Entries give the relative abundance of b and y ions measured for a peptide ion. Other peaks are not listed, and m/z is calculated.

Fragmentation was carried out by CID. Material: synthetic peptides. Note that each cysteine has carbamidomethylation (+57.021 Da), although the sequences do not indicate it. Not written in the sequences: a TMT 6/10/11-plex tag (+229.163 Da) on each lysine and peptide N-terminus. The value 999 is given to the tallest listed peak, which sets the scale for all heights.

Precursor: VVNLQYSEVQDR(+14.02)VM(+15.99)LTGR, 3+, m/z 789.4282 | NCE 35
productMz: 232.140 | i: 20 | ann: y2+
productMz: 329.239 | i: 440 | ann: b1+
productMz: 333.188 | i: 100 | ann: y3+
productMz: 346.692 | i: 20 | ann: y6++
productMz: 428.307 | i: 300 | ann: b2+
productMz: 431.750 | i: 999 | ann: y7++
productMz: 446.272 | i: 130 | ann: y4+
productMz: 489.263 | i: 50 | ann: y8++
productMz: 542.350 | i: 470 | ann: b3+
productMz: 553.293 | i: 30 | ann: y9++
productMz: 593.308 | i: 170 | ann: y5+
productMz: 602.827 | i: 629 | ann: y10++
productMz: 655.434 | i: 330 | ann: b4+
productMz: 667.348 | i: 20 | ann: y11++
productMz: 692.376 | i: 180 | ann: y6+
productMz: 710.864 | i: 100 | ann: y12++
productMz: 783.493 | i: 639 | ann: b5+
productMz: 837.954 | i: 230 | ann: b12++
productMz: 856.425 | i: 160 | ann: y14++
productMz: 862.493 | i: 80 | ann: y7+
productMz: 887.488 | i: 310 | ann: b13++
productMz: 912.967 | i: 150 | ann: y15++
productMz: 946.556 | i: 450 | ann: b6+
productMz: 961.006 | i: 410 | ann: b14++
productMz: 969.989 | i: 400 | ann: y16++
productMz: 977.520 | i: 80 | ann: y8+
productMz: 1017.548 | i: 310 | ann: b15++
productMz: 1019.523 | i: 979 | ann: y17++
productMz: 1033.588 | i: 100 | ann: b7+
productMz: 1068.072 | i: 110 | ann: b16++
productMz: 1096.583 | i: 480 | ann: b17++
productMz: 1105.578 | i: 969 | ann: y9+
productMz: 1162.631 | i: 490 | ann: b8+
productMz: 1261.699 | i: 120 | ann: b9+
productMz: 1389.758 | i: 50 | ann: b10+
productMz: 1420.721 | i: 30 | ann: y12+
productMz: 1504.785 | i: 789 | ann: b11+

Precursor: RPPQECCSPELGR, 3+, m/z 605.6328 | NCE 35
productMz: 175.119 | i: 30 | ann: y1+
productMz: 232.140 | i: 20 | ann: y2+
productMz: 286.164 | i: 50 | ann: y5++
productMz: 290.692 | i: 30 | ann: b3++
productMz: 329.680 | i: 20 | ann: y6++
productMz: 345.224 | i: 310 | ann: y3+
productMz: 354.721 | i: 20 | ann: b4++
productMz: 386.271 | i: 80 | ann: b1+
productMz: 409.695 | i: 20 | ann: y7++
productMz: 419.243 | i: 150 | ann: b5++
productMz: 474.267 | i: 20 | ann: y4+
productMz: 483.324 | i: 20 | ann: b2+
productMz: 489.710 | i: 10 | ann: y8++
productMz: 499.258 | i: 70 | ann: b6++
productMz: 554.232 | i: 50 | ann: y9++
productMz: 571.320 | i: 240 | ann: y5+
productMz: 579.273 | i: 130 | ann: b7++
productMz: 580.377 | i: 30 | ann: b3+
productMz: 622.789 | i: 200 | ann: b8++
productMz: 658.352 | i: 160 | ann: y6+
productMz: 671.316 | i: 20 | ann: b9++
productMz: 708.435 | i: 30 | ann: b4+
productMz: 715.314 | i: 140 | ann: y12++
productMz: 735.837 | i: 999 | ann: b10++
productMz: 792.379 | i: 190 | ann: b11++
productMz: 818.383 | i: 120 | ann: y7+
productMz: 820.890 | i: 230 | ann: b12++
productMz: 837.478 | i: 30 | ann: b5+
productMz: 978.413 | i: 130 | ann: y8+
productMz: 1107.456 | i: 30 | ann: y9+
productMz: 1244.571 | i: 20 | ann: b8+

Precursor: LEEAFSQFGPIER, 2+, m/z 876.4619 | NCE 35
productMz: 304.162 | i: 43 | ann: y2+
productMz: 343.254 | i: 348 | ann: b1+
productMz: 417.246 | i: 43 | ann: y3+
productMz: 472.297 | i: 478 | ann: b2+
productMz: 514.298 | i: 174 | ann: y4+
productMz: 540.777 | i: 87 | ann: y9++
productMz: 571.320 | i: 348 | ann: y5+
productMz: 576.296 | i: 130 | ann: y10++
productMz: 601.339 | i: 825 | ann: b3+
productMz: 672.377 | i: 434 | ann: b4+
productMz: 705.338 | i: 217 | ann: y12++
productMz: 718.388 | i: 565 | ann: y6+
productMz: 819.445 | i: 782 | ann: b5+
productMz: 846.447 | i: 999 | ann: y7+
productMz: 906.477 | i: 304 | ann: b6+
productMz: 933.479 | i: 478 | ann: y8+
productMz: 1034.536 | i: 348 | ann: b7+
productMz: 1080.547 | i: 478 | ann: y9+
productMz: 1151.584 | i: 521 | ann: y10+
productMz: 1181.604 | i: 434 | ann: b8+
productMz: 1238.625 | i: 348 | ann: b9+
productMz: 1280.627 | i: 304 | ann: y11+
productMz: 1335.678 | i: 87 | ann: b10+
productMz: 1409.670 | i: 565 | ann: y12+
productMz: 1448.762 | i: 87 | ann: b11+
productMz: 1577.805 | i: 261 | ann: b12+

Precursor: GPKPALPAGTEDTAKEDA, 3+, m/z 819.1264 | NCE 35
productMz: 287.192 | i: 11 | ann: b1+
productMz: 371.255 | i: 22 | ann: b3++
productMz: 455.300 | i: 185 | ann: b5++
productMz: 511.842 | i: 282 | ann: b6++
productMz: 560.368 | i: 76 | ann: b7++
productMz: 595.887 | i: 65 | ann: b8++
productMz: 624.397 | i: 76 | ann: b9++
productMz: 633.307 | i: 54 | ann: y10++
productMz: 668.825 | i: 22 | ann: y11++
productMz: 674.921 | i: 98 | ann: b10++
productMz: 691.382 | i: 130 | ann: y4+
productMz: 717.352 | i: 152 | ann: y12++
productMz: 739.443 | i: 261 | ann: b11++
productMz: 741.502 | i: 185 | ann: b3+
productMz: 762.419 | i: 152 | ann: y5+
productMz: 773.894 | i: 54 | ann: y13++
productMz: 796.956 | i: 999 | ann: b12++
productMz: 809.412 | i: 43 | ann: y14++
productMz: 838.555 | i: 33 | ann: b4+
productMz: 847.480 | i: 65 | ann: b13++
productMz: 863.467 | i: 119 | ann: y6+
productMz: 882.998 | i: 33 | ann: b14++
productMz: 909.592 | i: 65 | ann: b5+
productMz: 978.494 | i: 87 | ann: y7+
productMz: 1022.676 | i: 174 | ann: b6+
productMz: 1036.567 | i: 22 | ann: y16++
productMz: 1061.627 | i: 43 | ann: b15++
productMz: 1085.094 | i: 54 | ann: y17++
productMz: 1107.537 | i: 43 | ann: y8+
productMz: 1119.729 | i: 33 | ann: b7+
productMz: 1126.149 | i: 22 | ann: b16++
productMz: 1190.766 | i: 33 | ann: b8+
productMz: 1208.584 | i: 33 | ann: y9+
productMz: 1247.788 | i: 22 | ann: b9+
productMz: 1265.606 | i: 54 | ann: y10+
productMz: 1336.643 | i: 22 | ann: y11+
productMz: 1433.696 | i: 98 | ann: y12+

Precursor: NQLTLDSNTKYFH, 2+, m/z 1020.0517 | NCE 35
productMz: 344.213 | i: 30 | ann: b1+
productMz: 466.208 | i: 10 | ann: y3+
productMz: 472.272 | i: 110 | ann: b2+
productMz: 585.356 | i: 110 | ann: b3+
productMz: 686.403 | i: 110 | ann: b4+
productMz: 784.420 | i: 20 | ann: y11++
productMz: 787.451 | i: 160 | ann: b10++
productMz: 799.488 | i: 90 | ann: b5+
productMz: 823.466 | i: 70 | ann: y4+
productMz: 848.449 | i: 20 | ann: y12++
productMz: 868.983 | i: 589 | ann: b11++
productMz: 914.514 | i: 609 | ann: b6+
productMz: 924.514 | i: 50 | ann: y5+
productMz: 942.517 | i: 999 | ann: b12++
productMz: 1001.547 | i: 70 | ann: b7+
productMz: 1038.557 | i: 20 | ann: y6+
productMz: 1115.589 | i: 40 | ann: b8+
productMz: 1125.589 | i: 450 | ann: y7+
productMz: 1216.637 | i: 30 | ann: b9+
productMz: 1240.616 | i: 120 | ann: y8+
productMz: 1353.700 | i: 90 | ann: y9+
productMz: 1454.748 | i: 120 | ann: y10+
productMz: 1567.832 | i: 50 | ann: y11+
productMz: 1573.895 | i: 30 | ann: b10+
productMz: 1736.958 | i: 20 | ann: b11+
productMz: 1884.027 | i: 50 | ann: b12+

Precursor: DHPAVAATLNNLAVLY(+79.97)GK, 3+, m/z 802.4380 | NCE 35
productMz: 325.677 | i: 10 | ann: b4++
productMz: 345.197 | i: 20 | ann: b1+
productMz: 375.211 | i: 20 | ann: b5++
productMz: 376.276 | i: 110 | ann: y1+
productMz: 395.209 | i: 20 | ann: y4++
productMz: 410.729 | i: 20 | ann: b6++
productMz: 433.297 | i: 210 | ann: y2+
productMz: 444.743 | i: 30 | ann: y5++
productMz: 446.248 | i: 20 | ann: b7++
productMz: 482.256 | i: 50 | ann: b2+
productMz: 496.772 | i: 30 | ann: b8++
productMz: 536.804 | i: 10 | ann: y7++
productMz: 553.314 | i: 10 | ann: b9++
productMz: 579.309 | i: 10 | ann: b3+
productMz: 593.825 | i: 20 | ann: y8++
productMz: 610.335 | i: 50 | ann: b10++
productMz: 650.346 | i: 40 | ann: b4+
productMz: 667.357 | i: 170 | ann: b11++
productMz: 676.327 | i: 340 | ann: y3+
productMz: 707.389 | i: 10 | ann: y10++
productMz: 723.899 | i: 460 | ann: b12++
productMz: 749.414 | i: 90 | ann: b5+
productMz: 757.913 | i: 90 | ann: y11++
productMz: 759.417 | i: 999 | ann: b13++
productMz: 789.411 | i: 370 | ann: y4+
productMz: 793.431 | i: 120 | ann: y12++
productMz: 808.952 | i: 210 | ann: b14++
productMz: 820.451 | i: 40 | ann: b6+
productMz: 865.494 | i: 500 | ann: b15++
productMz: 888.479 | i: 380 | ann: y5+
productMz: 891.489 | i: 50 | ann: b7+
productMz: 959.516 | i: 300 | ann: y6+
productMz: 962.529 | i: 20 | ann: y16++
productMz: 987.008 | i: 500 | ann: b16++
productMz: 992.536 | i: 30 | ann: b8+
productMz: 1015.519 | i: 100 | ann: b17++
productMz: 1031.058 | i: 20 | ann: y17++
productMz: 1072.600 | i: 40 | ann: y7+
productMz: 1105.620 | i: 30 | ann: b9+
productMz: 1186.643 | i: 20 | ann: y8+
productMz: 1219.663 | i: 20 | ann: b10+
productMz: 1300.686 | i: 30 | ann: y9+
productMz: 1333.706 | i: 10 | ann: b11+
productMz: 1446.790 | i: 40 | ann: b12+
productMz: 1517.827 | i: 10 | ann: b13+

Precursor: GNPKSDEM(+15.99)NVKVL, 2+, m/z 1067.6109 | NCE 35
productMz: 867.497 | i: 250 | ann: y11++
productMz: 952.529 | i: 999 | ann: b11++
productMz: 1002.064 | i: 999 | ann: b12++
productMz: 1057.604 | i: 500 | ann: b6+